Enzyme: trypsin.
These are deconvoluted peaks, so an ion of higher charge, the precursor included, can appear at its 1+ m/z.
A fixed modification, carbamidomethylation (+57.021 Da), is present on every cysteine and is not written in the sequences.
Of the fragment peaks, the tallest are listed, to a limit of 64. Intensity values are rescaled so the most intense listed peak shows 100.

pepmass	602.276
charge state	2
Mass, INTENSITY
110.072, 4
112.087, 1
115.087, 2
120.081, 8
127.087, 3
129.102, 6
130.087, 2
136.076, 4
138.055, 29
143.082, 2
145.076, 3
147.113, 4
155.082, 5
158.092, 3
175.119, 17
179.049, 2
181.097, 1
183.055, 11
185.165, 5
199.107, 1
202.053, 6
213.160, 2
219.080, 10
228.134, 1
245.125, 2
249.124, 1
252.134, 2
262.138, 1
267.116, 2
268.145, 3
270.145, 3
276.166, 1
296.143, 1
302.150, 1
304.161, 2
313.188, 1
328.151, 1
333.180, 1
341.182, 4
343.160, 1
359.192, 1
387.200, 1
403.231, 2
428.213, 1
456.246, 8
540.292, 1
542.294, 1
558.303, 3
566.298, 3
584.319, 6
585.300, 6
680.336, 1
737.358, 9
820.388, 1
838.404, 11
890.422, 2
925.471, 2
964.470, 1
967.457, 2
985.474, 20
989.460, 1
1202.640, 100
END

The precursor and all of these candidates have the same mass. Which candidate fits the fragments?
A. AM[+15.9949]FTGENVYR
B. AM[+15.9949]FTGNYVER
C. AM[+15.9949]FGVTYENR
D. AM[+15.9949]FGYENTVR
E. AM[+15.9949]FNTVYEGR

Answer: B

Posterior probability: 99%
Labelled peaks: 112.087 is imm(R-NH3) | 120.081 is imm(F) | 136.076 is imm(Y) | 155.082 is b2-CH4SO | 158.092 is y1-NH3 | 175.119 is y1 | 219.080 is b2 | 302.150 is b3-CH4SO | 304.161 is y2 | 403.231 is y3 | 566.298 is y4 | 680.336 is y5 | 737.358 is y6 | 820.388 is y7-H2O | 838.404 is y7 | 967.457 is y8-H2O | 985.474 is y8